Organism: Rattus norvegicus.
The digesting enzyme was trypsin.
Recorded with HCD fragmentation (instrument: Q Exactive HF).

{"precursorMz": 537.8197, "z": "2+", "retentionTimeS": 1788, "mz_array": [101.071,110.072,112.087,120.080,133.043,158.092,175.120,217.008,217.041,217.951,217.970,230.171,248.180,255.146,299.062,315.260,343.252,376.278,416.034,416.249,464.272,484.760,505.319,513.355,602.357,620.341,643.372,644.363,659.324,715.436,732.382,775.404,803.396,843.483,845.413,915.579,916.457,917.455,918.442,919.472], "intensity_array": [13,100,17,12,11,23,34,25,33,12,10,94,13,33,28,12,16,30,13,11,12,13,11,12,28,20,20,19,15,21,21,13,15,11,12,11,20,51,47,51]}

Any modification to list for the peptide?
Yes. The peptide carries the following: a TMT 6/10/11-plex tag on the N-terminus.

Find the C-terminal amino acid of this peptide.
Arginine (R)

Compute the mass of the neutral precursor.
Taking the proton mass 1.00728 off the m/z and then multiplying by 2 gives 1073.625 Da.

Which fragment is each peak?
- cleaved tag, 230.171
- y(1), 175.120
- b(3), 602.357
- y(1)-NH3, 158.092
- y(6), 732.382
- b(4), 715.436
- imm R-NH3, 112.087
- b(1), 343.252
- imm Q, 101.071
- a(1), 315.260
- b(5), 843.483

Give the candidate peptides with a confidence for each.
{"(tmt)-IMQLQGR": "95%"}

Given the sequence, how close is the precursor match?
Theoretical m/z = 537.8182, thus error = +2.8 ppm.

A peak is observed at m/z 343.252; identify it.
For m/z 343.252, the assignment is b(1): the first residue (I), charge 1+.

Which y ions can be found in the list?
y1 and y6.

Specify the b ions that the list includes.
b1, b3, b4 and b5.